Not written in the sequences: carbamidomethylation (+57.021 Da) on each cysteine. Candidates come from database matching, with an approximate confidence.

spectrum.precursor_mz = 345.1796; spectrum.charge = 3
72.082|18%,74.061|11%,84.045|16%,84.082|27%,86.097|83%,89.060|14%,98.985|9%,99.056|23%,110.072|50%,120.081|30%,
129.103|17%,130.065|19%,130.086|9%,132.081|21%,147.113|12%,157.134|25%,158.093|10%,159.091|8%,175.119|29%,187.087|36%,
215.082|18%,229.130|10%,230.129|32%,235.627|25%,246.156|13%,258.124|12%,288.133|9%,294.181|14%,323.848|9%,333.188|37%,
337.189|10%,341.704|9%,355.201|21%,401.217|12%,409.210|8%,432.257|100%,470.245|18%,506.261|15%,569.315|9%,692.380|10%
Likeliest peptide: M[+15.9949]GFLVHSAR, 99%
PTMs: oxidation on M1
Formula: C45H72N14O12S
Calculated mass: 1032.5175 Da
Error: -0.5 ppm
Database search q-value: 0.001
From protein: Chemotaxis protein CheV3 (cheV3, O25154)
Residues: 104-112
Precursor neutral mass: 1032.517 Da
Order taken from the database: M1-F3
Fragment ions:
ion	m/z
imm V	72.082
imm L/I	86.097
imm H	110.072
imm F	120.081
y1-NH3+	158.093
y1+	175.119
y2-NH3+	229.130
y4++	235.627
y2+	246.156
b3-CH4SO+	288.133
precursor-CH4SO+++	323.848
y3+	333.188
y6++	341.704
b4-CH4SO+	401.217
y4+	470.245
y5+	569.315

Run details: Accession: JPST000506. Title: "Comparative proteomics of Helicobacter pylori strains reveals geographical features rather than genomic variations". Sample details: organism: Helicobacter pylori. enzyme=trypsin.